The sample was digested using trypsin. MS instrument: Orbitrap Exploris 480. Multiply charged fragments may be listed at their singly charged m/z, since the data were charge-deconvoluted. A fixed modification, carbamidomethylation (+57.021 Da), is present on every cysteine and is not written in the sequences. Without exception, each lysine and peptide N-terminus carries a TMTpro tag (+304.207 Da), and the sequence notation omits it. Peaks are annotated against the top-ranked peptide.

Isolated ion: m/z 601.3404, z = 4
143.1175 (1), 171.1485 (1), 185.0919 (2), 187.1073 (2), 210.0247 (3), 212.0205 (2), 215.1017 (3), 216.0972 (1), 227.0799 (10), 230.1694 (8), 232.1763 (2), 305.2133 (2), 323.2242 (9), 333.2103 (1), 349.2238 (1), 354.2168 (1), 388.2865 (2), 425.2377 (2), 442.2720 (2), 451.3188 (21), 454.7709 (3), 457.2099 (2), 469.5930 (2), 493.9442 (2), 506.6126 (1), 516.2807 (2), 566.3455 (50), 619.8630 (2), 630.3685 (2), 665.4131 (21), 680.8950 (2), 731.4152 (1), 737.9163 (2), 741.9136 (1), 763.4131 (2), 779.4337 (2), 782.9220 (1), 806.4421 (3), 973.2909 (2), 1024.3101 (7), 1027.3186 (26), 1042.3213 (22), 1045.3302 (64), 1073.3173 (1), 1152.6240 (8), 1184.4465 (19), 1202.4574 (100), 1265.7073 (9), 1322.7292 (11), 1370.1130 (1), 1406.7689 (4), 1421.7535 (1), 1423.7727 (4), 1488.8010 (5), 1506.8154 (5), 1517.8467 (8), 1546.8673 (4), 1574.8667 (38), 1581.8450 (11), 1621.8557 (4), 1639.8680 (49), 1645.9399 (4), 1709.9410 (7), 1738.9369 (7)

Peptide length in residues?
17 residues in total.

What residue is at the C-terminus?
Lysine (K)

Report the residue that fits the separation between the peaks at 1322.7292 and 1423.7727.
Measured gap 101.0435 versus residue mass 101.0477: a match to threonine (T).

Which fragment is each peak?
m/z 451.3188: y1
m/z 566.3455: y2
m/z 665.4131: y3
m/z 333.2103: y3++
m/z 442.2720: b1
m/z 349.2238: b3++
m/z 454.7709: b5++
m/z 1152.6240: b7
m/z 1265.7073: b8
m/z 1322.7292: b9
m/z 1423.7727: b10
m/z 1581.8450: b12
m/z 1506.8154: b11-H2O
m/z 1517.8467: b12-CH4SO
m/z 1574.8667: b13-CH4SO
m/z 216.0972: internal TGG
m/z 305.2133: whole tag

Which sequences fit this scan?
HVRPNPM(ox)LGTTGGVVDK
How sure: confident, 99%